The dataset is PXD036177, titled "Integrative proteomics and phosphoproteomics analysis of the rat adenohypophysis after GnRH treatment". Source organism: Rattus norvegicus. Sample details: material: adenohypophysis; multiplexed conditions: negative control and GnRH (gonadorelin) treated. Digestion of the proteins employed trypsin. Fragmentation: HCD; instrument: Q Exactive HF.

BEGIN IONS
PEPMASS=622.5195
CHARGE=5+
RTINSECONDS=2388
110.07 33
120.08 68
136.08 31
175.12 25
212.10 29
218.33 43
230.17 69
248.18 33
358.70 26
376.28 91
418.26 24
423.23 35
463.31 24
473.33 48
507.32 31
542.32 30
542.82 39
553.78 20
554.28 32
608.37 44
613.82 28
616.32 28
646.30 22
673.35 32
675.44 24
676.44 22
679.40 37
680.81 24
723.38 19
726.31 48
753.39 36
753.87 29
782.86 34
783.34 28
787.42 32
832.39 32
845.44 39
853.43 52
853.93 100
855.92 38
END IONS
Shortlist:
* (+229.16)-DLENHHNSDC(+57.02)LVQLSNPNIATMK(+229.16)	0.90
Modified residues: a TMT 6/10/11-plex tag on the N-terminus, carbamidomethylation on C10 and a TMT 6/10/11-plex tag on K23 | Calculated monoisotopic mass: 3107.5534 Da | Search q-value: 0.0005 | Neutral mass: 3107.561 Da
Annotated peaks: 376.28: y1, 230.17: tag ion, 726.31: b10(2+), 608.37: y3, 679.40: y4, 782.86: b11(2+), 110.07: Imm-H, 832.39: b12(2+), 507.32: y2, 646.30: b9(2+)